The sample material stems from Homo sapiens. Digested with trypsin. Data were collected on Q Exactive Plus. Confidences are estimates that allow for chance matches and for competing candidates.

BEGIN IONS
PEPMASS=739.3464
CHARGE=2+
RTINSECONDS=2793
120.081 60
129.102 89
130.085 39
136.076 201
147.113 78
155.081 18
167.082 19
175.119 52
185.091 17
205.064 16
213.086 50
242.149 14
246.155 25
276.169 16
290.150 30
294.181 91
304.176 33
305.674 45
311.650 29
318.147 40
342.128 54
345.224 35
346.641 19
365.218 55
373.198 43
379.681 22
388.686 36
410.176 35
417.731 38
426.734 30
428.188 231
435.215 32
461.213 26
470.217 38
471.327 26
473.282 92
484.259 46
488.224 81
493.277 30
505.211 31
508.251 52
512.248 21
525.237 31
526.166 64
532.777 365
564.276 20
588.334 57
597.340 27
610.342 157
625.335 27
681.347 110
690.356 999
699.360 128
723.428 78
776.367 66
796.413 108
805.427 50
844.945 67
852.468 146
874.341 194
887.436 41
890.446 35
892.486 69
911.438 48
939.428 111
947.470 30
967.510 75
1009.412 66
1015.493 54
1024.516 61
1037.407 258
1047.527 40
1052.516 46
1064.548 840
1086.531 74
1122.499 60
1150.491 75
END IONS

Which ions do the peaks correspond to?
- Y immonium, 136.08
- y1, 175.12
- internal PD-CO, 185.09
- internal PD, 213.09
- y2, 246.16
- internal PDE, 342.13
- y3, 345.22
- y7-H2O(2+), 417.73
- y7(2+), 426.73
- y4, 473.28
- internal ELHQ, 508.25
- y9(2+), 532.78
- y5, 610.34
- prec-H3PO4(2+), 690.36
- y6, 723.43
- y7, 852.47
- y9-NH3, 1047.53
- y9, 1064.55

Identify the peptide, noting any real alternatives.
GY[Phospho]IPDELHQVAR [0.99]

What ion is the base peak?
The peak at m/z 690.356 is assigned to prec-H3PO4(2+), which represents the whole peptide after loss of phosphoric acid.

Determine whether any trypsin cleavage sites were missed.
No.

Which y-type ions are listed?
y1, y2, y3, y4, y5, y6, y7 and y9.